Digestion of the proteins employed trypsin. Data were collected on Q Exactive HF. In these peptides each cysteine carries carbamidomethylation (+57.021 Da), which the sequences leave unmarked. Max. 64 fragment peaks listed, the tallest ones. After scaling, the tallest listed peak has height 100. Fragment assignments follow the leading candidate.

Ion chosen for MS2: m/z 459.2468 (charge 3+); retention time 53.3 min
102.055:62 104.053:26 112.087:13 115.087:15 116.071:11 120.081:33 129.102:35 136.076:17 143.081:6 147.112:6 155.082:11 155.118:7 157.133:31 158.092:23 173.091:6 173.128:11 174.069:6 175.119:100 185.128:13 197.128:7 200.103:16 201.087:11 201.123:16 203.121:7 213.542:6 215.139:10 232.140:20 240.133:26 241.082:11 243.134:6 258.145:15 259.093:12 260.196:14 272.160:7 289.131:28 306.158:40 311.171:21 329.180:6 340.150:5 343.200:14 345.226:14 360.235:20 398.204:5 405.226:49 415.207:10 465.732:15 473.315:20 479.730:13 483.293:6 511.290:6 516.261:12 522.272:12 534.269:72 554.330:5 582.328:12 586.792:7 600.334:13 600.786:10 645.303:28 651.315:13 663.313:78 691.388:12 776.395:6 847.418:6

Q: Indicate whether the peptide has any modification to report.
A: No.

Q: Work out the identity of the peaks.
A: {"y1": 175.119, "y5": 663.313, "y4": 534.269, "a1": 102.055, "y3": 405.226, "y2": 306.158, "int IA-CO": 157.133, "y5-H2O": 645.303, "y2-NH3": 289.131, "imm. M": 104.053, "b2-H2O": 240.133, "y1-NH3": 158.092, "int SI": 201.123, "int AA-CO": 115.087, "b2": 258.145, "int SIAA": 343.200, "b6": 600.334, "imm. R-NH3": 112.087, "int IA": 185.128, "int EE": 259.093, "b6-H2O": 582.328, "y4-H2O": 516.261, "int SI-CO": 173.128, "int EE-H2O": 241.082, "int LE-CO": 215.139, "int SIA": 272.160, "b5-H2O": 511.290, "int LE": 243.134, "int AA": 143.081, "b3²⁺": 173.091, "y6": 776.395}

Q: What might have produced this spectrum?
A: EKSIAALEEVMR (confidence 99%)

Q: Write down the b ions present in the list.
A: b2, b3 and b6.

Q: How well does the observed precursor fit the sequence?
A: Using the theoretical m/z of 459.2465, one obtains an error of +0.6 ppm.

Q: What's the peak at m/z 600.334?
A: m/z 600.334 is identified as b6, representing the first 6 residues (EKSIAA), charge 1+.

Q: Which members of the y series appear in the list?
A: y1, y2, y3, y4, y5 and y6.